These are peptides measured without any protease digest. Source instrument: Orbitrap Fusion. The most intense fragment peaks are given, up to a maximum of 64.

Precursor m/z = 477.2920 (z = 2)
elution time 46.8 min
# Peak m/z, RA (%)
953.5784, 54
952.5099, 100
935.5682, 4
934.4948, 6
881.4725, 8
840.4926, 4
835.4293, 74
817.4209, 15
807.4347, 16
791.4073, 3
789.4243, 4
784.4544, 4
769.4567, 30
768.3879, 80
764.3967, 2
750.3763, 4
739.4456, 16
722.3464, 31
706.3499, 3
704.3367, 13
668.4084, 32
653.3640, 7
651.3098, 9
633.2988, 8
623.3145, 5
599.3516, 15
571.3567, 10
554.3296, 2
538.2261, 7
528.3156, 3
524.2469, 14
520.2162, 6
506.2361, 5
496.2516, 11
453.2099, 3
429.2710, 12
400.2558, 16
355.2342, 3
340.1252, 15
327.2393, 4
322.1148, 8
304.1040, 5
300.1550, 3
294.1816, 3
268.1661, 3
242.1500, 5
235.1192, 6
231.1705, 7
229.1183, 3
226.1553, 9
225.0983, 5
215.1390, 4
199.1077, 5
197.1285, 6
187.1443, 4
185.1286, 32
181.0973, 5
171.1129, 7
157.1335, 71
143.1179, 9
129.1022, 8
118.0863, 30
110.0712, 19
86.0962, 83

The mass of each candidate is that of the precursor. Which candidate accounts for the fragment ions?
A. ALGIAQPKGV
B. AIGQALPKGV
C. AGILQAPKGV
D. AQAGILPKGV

Final answer: A, ALGIAQPKGV.

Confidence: confident, 99%
Fragment assignments:
mz,ion
86.0962,immonium L/I
118.0863,y(1)
157.1335,a(2)
185.1286,b(2)
242.1500,b(3)
327.2393,a(4)
355.2342,b(4)
400.2558,y(4)
528.3156,y(5)
554.3296,b(6)
599.3516,y(6)
769.4567,y(8)
953.5784,prec
Apparently also in the isolation window: ALDSHPTIV (2+), giving y(2) 231.1705, b(3) 300.1550, y(4) 429.2710, b(5) 524.2469, y(6) 653.3640, b(7) 722.3464, y(7) 768.3879, b(8) 835.4293, y(8) 881.4725